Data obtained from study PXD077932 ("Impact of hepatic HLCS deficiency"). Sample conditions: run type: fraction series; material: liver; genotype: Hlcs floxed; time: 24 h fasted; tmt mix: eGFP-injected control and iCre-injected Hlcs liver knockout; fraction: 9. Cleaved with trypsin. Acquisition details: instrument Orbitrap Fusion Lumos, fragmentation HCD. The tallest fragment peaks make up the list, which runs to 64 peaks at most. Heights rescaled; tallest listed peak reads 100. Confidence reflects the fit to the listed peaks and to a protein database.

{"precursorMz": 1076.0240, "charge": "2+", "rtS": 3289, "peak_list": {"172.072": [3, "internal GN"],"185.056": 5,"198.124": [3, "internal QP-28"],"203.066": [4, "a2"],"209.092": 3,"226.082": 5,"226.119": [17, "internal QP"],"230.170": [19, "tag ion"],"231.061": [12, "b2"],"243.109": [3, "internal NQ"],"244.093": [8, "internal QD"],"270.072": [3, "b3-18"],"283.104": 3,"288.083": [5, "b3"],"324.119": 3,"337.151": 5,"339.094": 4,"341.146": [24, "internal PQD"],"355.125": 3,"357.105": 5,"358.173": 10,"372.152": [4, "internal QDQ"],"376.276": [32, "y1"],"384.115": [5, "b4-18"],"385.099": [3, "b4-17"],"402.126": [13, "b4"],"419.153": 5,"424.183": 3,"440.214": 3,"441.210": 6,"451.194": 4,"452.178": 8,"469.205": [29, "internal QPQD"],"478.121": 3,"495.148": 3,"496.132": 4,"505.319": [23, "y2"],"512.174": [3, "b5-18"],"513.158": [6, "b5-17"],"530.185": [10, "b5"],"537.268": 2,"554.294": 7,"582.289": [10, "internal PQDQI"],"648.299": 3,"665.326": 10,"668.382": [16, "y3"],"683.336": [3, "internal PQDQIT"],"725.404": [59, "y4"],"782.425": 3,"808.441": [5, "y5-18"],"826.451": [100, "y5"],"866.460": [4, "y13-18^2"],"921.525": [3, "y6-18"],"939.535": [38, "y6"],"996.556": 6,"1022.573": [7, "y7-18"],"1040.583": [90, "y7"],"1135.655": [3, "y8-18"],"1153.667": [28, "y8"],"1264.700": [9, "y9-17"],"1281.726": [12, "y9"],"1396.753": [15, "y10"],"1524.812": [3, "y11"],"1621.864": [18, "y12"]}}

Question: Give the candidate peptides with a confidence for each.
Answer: DDGNQPQDQITITGYEK(tmt) (99%)

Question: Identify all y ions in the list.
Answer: y1, y2, y3, y4, y5, y6, y7, y8, y9, y10, y11 and y12.

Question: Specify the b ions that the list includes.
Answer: b2, b3, b4 and b5.

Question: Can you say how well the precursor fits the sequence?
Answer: By calculation the m/z is 1076.0238, which means an error of +0.2 ppm.

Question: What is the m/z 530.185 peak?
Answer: Assignment for m/z 530.185: b5, i.e. the first 5 residues (DDGNQ), charge 1+.